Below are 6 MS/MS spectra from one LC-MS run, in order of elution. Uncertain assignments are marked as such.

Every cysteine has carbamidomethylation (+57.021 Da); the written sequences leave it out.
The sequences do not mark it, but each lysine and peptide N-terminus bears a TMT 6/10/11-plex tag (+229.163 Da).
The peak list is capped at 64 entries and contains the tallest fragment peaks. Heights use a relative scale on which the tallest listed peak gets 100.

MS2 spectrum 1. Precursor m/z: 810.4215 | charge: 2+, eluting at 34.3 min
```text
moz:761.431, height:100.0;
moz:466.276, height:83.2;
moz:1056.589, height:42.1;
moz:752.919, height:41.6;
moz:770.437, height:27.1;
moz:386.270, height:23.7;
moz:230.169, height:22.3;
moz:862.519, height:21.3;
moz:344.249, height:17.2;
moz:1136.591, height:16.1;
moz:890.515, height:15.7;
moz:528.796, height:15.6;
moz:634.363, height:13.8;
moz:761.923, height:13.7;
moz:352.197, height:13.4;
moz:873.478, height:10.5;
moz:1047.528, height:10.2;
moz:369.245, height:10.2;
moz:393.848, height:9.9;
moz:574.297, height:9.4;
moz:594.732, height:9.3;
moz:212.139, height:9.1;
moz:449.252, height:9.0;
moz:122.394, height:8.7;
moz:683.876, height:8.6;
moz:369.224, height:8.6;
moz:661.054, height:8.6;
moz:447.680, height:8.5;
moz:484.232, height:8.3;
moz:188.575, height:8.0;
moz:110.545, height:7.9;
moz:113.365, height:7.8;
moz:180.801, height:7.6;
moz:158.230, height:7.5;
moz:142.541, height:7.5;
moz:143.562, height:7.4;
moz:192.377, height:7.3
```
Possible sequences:
  RHGAPAAPS(ph)PPPR (90%)
Modifications: phosphorylation on S9
Chemical formula: C65[13C]4H112N22[15N]O20P
Error: -0.7 ppm
Protein's organism: Homo sapiens
Peaks accounted for: y3 +PPR (369.224) | y4 +P (466.276) | b1 +R (386.270) | b7 (890.515) | y3-NH3 (352.197) | y4-NH3 (449.252) | y12-H3PO4 (1136.591) | b4-NH3 (634.363) | b7-NH3 (873.478) | b9-H3PO4 (1056.589) | b9-H3PO4++ (528.796) | a7 (862.519) | prec-H3PO4++ (761.431) | intact tag (230.169)

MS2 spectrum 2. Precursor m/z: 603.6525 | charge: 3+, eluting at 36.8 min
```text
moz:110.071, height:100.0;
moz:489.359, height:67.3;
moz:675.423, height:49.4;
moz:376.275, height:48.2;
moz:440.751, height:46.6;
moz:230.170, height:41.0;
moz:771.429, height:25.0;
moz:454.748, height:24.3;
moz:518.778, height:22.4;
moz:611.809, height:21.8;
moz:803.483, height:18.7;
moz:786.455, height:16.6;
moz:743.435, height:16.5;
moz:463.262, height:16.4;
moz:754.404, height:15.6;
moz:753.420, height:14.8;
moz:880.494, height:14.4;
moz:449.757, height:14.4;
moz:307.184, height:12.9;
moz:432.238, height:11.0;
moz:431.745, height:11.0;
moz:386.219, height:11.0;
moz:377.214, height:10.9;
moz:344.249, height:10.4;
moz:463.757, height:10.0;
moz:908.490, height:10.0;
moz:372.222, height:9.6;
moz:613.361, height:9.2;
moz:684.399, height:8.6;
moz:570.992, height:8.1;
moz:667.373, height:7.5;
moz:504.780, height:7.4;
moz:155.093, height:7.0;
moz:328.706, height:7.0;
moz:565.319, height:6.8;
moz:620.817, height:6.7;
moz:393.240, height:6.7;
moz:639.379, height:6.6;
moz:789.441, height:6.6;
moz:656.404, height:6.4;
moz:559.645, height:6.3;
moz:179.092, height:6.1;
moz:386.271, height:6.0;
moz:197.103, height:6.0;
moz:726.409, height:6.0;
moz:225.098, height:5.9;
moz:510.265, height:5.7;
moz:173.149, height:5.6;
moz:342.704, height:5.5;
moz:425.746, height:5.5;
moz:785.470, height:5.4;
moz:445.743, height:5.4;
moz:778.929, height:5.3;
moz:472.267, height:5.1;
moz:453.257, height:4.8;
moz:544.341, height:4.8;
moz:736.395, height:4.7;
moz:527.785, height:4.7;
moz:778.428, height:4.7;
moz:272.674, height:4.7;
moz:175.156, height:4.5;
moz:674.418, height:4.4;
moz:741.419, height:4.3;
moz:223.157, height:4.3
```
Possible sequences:
  RSAS(ph)ASHQADIK (95%)
Modifications: phosphorylation on S4
Chemical formula: C67[13C]8H128N21[15N]2O26P
Error: +0.5 ppm
Protein's organism: Homo sapiens
Peaks accounted for: y1 +K (376.275) | y2 +I (489.359) | y4 +AD (675.423) | y5 +Q (803.483) | b1 +R (386.271) | b3 +SA (544.341) | b3++ (272.674) | y5-H2O (785.470) | y5-NH3 (786.455) | y5-H2O++ (393.240) | b4-H3PO4 (613.361) | b4-H3PO4++ (307.184) | b5-H3PO4 (684.399) | b5-H3PO4++ (342.704) | b6-H3PO4 (771.429) | b6-H3PO4++ (386.219) | b7-H3PO4 (908.490) | b7-H3PO4++ (454.748) | b8-H3PO4++ (518.778) | b10-H3PO4++ (611.809) | prec-H3PO4+++ (570.992) | int(SH-CO) (197.103) | int(SH) (225.098) | Imm-H (110.071) | intact tag (230.170)

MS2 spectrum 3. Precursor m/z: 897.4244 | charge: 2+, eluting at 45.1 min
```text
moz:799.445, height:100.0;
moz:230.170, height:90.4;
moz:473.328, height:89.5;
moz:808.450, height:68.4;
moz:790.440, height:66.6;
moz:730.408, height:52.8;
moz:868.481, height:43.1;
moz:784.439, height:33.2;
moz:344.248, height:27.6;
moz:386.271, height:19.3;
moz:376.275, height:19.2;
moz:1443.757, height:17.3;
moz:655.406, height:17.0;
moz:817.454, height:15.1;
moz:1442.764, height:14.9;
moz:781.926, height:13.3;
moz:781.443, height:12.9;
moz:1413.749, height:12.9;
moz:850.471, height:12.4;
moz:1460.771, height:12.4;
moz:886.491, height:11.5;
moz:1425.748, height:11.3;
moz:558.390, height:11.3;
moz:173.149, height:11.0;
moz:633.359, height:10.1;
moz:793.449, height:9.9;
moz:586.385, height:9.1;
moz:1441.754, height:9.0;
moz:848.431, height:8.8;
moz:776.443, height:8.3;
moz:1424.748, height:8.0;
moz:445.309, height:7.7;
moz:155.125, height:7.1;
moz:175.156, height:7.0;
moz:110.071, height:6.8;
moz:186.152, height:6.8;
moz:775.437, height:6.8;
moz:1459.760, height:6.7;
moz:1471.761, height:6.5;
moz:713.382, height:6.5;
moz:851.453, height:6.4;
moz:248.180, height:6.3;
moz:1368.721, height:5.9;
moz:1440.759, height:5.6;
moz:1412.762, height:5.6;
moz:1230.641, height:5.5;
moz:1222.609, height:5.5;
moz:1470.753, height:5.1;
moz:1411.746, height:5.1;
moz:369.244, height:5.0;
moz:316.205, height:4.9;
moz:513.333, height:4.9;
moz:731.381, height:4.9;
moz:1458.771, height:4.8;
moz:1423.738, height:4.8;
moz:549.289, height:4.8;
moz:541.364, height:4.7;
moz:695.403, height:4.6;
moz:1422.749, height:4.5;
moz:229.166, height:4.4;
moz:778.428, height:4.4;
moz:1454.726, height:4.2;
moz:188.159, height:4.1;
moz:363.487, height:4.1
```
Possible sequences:
  RSLS(ph)GS(ph)SPCPK (70%)
  RSLS(ph)GSS(ph)PCPK (15%)
  RSLSGS(ph)S(ph)PCPK (10%)
Same sequence; the site is what is uncertain.
Protein's organism: Homo sapiens
Peaks accounted for (best match): y1 +K (376.275) | y2 +P (473.328) | y3 +C (633.359) | y4 +P (730.408) | y5 +S (817.454) | b1 +R (386.271) | b3 +SL (586.385) | y4-NH3 (713.382) | b4-H3PO4 (655.406) | a2 (445.309) | a3 (558.390) | prec-H3PO4++ (848.431) | intact tag (230.170)

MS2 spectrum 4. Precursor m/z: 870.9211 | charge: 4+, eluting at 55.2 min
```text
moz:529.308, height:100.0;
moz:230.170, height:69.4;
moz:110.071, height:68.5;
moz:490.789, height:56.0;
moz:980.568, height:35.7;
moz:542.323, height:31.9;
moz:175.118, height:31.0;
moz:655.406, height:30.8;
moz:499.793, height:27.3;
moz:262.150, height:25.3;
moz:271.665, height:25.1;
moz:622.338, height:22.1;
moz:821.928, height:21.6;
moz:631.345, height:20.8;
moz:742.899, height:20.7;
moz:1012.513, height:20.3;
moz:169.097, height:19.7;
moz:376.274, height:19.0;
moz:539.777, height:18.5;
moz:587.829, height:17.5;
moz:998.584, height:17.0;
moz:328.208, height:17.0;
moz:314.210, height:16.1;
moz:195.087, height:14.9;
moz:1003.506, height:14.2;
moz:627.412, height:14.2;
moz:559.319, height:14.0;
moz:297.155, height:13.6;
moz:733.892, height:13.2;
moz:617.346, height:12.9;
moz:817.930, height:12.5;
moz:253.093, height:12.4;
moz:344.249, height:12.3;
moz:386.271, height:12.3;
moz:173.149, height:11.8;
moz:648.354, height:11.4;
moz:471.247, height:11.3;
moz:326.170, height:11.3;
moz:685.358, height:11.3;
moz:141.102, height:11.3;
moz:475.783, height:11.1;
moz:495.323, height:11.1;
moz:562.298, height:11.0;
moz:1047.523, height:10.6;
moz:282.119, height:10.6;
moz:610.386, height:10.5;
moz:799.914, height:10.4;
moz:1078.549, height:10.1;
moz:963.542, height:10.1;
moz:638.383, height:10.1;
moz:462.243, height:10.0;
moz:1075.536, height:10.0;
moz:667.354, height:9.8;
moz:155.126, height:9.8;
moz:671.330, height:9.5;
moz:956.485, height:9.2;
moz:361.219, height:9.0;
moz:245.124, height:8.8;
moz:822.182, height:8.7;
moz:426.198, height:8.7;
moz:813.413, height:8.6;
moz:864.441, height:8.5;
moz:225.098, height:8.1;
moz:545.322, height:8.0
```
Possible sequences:
  RSS(ph)LPLDHGSPAQENPESEKSS(ph)PAVSR (60%)
  RS(ph)SLPLDHGSPAQENPESEKSS(ph)PAVSR (20%)
  RSS(ph)LPLDHGSPAQENPESEKS(ph)SPAVSR (10%)
Same sequence; the site is what is uncertain.
Protein's organism: Homo sapiens
Peaks accounted for (best match): y1 +R (175.118) | y2 +S (262.150) | y3 +V (361.219) | y5 +PA (529.308) | b1 +R (386.271) | b7 (1078.549) | b7++ (539.777) | y2-NH3 (245.124) | y7-H3PO4 (685.358) | y12-H3PO4++ (742.899) | y13-H3PO4++ (799.914) | y14-H3PO4++ (864.441) | y17-H3PO4++ (1012.513) | b3-H3PO4 (542.323) | b3-H3PO4++ (271.665) | b4-H3PO4 (655.406) | b4-H3PO4++ (328.208) | b7-H3PO4 (980.568) | b7-H3PO4++ (490.789) | b8-H3PO4++ (559.319) | b9-H3PO4++ (587.829) | b10-H3PO4++ (631.345) | b10-H2O++ (671.330) | int(PA-CO) (141.102) | int(PA) (169.097) | int(HG) (195.087) | int(DH-CO) (225.098) | int(DH) (253.093) | int(HGS) (282.119) | int(PAQ) (297.155) | int(PLD) (326.170) | int(PAQE) (426.198) | Imm-H (110.071) | intact tag (230.170)

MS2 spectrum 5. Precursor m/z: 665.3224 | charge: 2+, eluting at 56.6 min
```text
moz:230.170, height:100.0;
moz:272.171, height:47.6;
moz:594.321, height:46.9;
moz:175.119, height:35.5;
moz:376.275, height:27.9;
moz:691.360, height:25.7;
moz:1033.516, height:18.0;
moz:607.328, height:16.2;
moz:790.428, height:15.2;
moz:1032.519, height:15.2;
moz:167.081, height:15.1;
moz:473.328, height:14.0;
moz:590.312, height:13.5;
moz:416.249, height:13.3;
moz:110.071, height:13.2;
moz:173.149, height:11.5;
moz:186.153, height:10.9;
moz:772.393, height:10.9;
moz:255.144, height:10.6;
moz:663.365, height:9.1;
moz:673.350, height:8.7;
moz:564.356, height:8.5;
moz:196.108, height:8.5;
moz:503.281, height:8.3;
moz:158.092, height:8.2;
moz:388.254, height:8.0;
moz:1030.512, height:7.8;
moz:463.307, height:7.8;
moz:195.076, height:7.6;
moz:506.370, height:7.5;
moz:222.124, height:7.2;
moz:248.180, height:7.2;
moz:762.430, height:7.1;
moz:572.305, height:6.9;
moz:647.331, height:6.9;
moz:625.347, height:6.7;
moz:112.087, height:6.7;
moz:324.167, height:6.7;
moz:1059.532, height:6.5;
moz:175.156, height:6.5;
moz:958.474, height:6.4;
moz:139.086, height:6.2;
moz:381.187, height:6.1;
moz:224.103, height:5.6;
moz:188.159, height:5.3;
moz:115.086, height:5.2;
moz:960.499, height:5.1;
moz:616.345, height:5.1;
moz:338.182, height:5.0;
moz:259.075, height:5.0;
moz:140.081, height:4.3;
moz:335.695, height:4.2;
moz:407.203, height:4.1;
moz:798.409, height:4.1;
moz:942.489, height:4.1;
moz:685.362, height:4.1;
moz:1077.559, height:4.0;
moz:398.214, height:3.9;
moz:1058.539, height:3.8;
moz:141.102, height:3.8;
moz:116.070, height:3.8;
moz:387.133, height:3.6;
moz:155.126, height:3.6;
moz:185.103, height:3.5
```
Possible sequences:
  WSSTVTS(ph)PR (95%)
Modifications: phosphorylation on S7
Chemical formula: C52[13C]4H90N14[15N]O20P
Error: -2.0 ppm
Protein's organism: Homo sapiens
Peaks accounted for: y1 +R (175.119) | y2 +P (272.171) | b1 +W (416.249) | b2 +S (503.281) | b3 +S (590.312) | b4 +T (691.360) | b5 +V (790.428) | y1-NH3 (158.092) | y2-NH3 (255.144) | b3-H2O (572.305) | b4-H2O (673.350) | b7-H3PO4 (960.499) | a1 (388.254) | a4 (663.365) | a5 (762.430) | Imm-R-NH3 (112.087) | intact tag (230.170)

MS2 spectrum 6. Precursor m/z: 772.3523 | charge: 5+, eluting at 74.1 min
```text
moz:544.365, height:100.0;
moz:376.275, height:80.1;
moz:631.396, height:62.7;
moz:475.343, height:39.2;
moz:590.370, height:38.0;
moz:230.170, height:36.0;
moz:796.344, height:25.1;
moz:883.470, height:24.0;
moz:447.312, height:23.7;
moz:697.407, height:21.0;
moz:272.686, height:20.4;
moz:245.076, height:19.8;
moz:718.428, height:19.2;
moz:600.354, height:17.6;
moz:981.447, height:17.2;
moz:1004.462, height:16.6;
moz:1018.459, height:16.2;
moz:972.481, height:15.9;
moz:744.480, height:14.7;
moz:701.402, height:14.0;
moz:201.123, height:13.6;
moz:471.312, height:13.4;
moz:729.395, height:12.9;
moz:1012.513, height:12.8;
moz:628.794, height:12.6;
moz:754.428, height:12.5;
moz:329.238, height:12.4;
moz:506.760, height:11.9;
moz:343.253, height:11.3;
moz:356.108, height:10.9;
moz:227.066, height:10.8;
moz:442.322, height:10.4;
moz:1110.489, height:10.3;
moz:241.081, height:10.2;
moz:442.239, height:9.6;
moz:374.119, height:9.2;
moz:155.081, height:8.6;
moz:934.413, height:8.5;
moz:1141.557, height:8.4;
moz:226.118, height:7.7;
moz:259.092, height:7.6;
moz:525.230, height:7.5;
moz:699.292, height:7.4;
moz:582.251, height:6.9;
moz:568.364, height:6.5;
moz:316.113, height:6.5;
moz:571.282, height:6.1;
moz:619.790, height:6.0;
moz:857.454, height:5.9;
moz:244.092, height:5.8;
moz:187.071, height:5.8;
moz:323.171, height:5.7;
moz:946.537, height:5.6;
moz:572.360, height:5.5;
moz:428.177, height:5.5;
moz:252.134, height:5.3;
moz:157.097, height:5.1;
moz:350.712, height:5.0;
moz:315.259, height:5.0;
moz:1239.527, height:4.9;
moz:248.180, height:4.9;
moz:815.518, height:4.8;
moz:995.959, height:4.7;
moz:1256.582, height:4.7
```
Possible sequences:
  LQEEQDGGS(ph)S(ph)DEDRAGPAPPGASDGVDIQDVK (35%)
  LQEEQDGGS(ph)SDEDRAGPAPPGAS(ph)DGVDIQDVK (35%)
  LQEEQDGGSS(ph)DEDRAGPAPPGAS(ph)DGVDIQDVK (25%)
Same sequence; the site is what is uncertain.
Protein's organism: Homo sapiens
Peaks accounted for (best match): y1 +K (376.275) | y2 +V (475.343) | y3 +D (590.370) | y4 +Q (718.428) | y6 +DI (946.537) | b1 +L (343.253) | b2 +Q (471.312) | b3 +E (600.354) | b4 +E (729.395) | b5 +Q (857.454) | b6 +D (972.481) | y4-NH3 (701.402) | y4-H2O++ (350.712) | a1 (315.259) | a3 (572.360) | int(AGP) (226.118) | int(PPG) (252.134) | int(GPAP) (323.171) | int(PGASD) (428.177) | int(PPGASD) (525.230) | intact tag (230.170)

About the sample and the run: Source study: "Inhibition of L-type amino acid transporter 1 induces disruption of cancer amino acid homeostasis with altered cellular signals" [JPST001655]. The origin of the sample is Homo sapiens. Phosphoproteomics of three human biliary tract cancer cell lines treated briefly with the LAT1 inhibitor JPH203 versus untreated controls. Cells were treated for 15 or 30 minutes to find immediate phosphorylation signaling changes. Digestion was done with trypsin. The mass spectrometer used for acquisition was Q Exactive.